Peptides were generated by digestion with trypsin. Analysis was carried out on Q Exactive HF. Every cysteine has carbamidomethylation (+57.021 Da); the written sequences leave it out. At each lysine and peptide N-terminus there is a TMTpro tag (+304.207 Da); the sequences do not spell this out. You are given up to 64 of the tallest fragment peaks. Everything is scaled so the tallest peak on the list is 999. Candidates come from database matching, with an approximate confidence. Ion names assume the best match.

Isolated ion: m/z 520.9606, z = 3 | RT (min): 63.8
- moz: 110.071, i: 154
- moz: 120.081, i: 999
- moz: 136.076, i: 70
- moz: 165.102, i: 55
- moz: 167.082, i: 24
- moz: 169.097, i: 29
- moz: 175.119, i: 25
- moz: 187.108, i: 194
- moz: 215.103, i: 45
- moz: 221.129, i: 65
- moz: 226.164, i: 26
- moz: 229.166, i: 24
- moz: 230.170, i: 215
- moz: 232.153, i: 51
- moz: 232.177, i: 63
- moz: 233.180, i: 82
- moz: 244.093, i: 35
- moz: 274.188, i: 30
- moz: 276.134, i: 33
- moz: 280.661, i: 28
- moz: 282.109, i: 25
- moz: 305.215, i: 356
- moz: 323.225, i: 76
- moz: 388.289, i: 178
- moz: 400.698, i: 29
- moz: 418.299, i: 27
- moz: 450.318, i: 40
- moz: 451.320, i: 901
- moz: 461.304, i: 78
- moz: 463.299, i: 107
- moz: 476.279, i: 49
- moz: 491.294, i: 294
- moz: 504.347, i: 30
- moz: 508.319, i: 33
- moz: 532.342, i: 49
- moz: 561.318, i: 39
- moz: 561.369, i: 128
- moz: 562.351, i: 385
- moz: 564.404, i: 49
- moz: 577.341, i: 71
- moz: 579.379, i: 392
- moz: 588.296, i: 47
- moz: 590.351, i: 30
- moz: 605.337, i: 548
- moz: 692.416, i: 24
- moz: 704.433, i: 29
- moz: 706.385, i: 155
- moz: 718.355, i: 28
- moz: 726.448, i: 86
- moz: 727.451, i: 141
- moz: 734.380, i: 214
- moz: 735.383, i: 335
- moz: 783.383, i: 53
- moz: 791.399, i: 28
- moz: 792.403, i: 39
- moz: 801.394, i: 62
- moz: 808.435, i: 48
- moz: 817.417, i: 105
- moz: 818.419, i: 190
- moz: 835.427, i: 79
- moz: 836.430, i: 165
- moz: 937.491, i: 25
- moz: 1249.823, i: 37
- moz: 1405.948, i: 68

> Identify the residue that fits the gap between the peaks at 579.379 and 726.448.
The residue mass of phenylalanine (F) is 147.068, which matches the gap of 147.069.

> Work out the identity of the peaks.
451.320: y1
226.164: y1(2+)
579.379: y2
726.448: y3
491.294: b1
605.337: b2
734.380: b3
835.427: b4
561.369: y2-H2O
562.351: y2-NH3
817.417: b4-H2O
463.299: a1
577.341: a2
706.385: a3
244.093: internal NE
276.134: internal FQ
120.081: immonium F
305.215: whole tag

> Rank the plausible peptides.
* WNETFQK (confident)

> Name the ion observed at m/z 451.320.
Peak at m/z 451.320, assigned y1: the last residue (K), charge 1+.